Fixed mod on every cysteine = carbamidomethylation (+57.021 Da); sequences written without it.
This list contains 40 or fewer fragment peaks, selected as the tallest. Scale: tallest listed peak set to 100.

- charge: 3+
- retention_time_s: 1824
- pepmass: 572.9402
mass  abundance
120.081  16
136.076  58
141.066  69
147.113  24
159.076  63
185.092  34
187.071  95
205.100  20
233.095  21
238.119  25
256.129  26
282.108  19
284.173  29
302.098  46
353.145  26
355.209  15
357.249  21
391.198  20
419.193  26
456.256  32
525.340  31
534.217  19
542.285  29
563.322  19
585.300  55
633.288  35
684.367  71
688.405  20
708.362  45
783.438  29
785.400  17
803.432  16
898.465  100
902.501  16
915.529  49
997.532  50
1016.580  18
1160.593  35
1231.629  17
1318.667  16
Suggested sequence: ADDPSAYVDVVETAHK
Estimated probability: 0.99
Theoretical neutral mass: 1715.8002 Da
Error: -0.9 ppm
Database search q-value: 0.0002
Precursor neutral mass: 1715.799 Da
Order taken from the database: A1-D2
Peaks accounted for:
147.113  y1
284.173  y2
355.209  y3
456.256  y4
585.300  y5
684.367  y6
783.438  y7
898.465  y8
997.532  y9
1160.593  y10
1231.629  y11
1318.667  y12
708.362  y13++
187.071  b2
302.098  b3
159.076  a2
185.092  int(PS)
238.119  int(PSA-H2O)
256.129  int(PSA)
419.193  int(PSAY)
633.288  int(PSAYVD)
136.076  imm Y

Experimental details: Sample details: material: salivary glands (mature females); extract: soluble protein, trypsin digest. Enzymatic digestion was performed using trypsin. The instrument used was Q Exactive Plus.